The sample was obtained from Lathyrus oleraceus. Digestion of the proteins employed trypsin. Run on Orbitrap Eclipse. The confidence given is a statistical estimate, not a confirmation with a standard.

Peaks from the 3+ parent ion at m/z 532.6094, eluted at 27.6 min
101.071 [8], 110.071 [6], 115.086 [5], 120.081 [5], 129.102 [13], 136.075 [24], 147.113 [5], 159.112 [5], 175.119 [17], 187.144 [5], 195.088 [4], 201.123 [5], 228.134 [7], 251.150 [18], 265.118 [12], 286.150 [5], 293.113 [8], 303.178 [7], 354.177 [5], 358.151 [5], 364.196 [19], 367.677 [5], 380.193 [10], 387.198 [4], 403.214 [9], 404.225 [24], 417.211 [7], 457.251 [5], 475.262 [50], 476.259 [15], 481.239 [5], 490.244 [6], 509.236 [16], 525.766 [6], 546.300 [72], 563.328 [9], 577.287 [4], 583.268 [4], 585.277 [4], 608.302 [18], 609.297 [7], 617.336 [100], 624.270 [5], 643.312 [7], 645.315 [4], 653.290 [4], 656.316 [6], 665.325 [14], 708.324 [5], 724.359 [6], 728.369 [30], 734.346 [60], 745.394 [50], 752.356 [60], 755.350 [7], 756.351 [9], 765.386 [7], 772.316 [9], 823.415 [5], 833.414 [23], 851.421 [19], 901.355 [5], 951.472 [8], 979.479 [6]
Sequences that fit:
- LHEEVGSVQAAATQR, 99%
Monoisotopic mass: 1594.8063 Da | Error: +0.0 ppm | Cleavages seen: 13 of 14 | Species: Pisum sativum
Assignments: 101.071 -> imm. Q, 110.071 -> imm. H, 175.119 -> y1, 228.134 -> VQ internal, 251.150 -> b2, 286.150 -> y2-NH3, 303.178 -> y2, 364.196 -> y7-H2O++, 367.677 -> b7-H2O++, 380.193 -> b3, 387.198 -> y3-NH3, 404.225 -> y3, 417.211 -> b8-H2O++, 457.251 -> y4-H2O, 475.262 -> y4, 481.239 -> b9-H2O++, 490.244 -> b9++, 509.236 -> b4, 525.766 -> b10++, 546.300 -> y5, 608.302 -> b5, 617.336 -> y6, 665.325 -> b6, 724.359 -> a7, 728.369 -> y7-NH3, 734.346 -> b7-H2O, 745.394 -> y7, 752.356 -> b7, 833.414 -> b8-H2O, 851.421 -> b8, 979.479 -> b9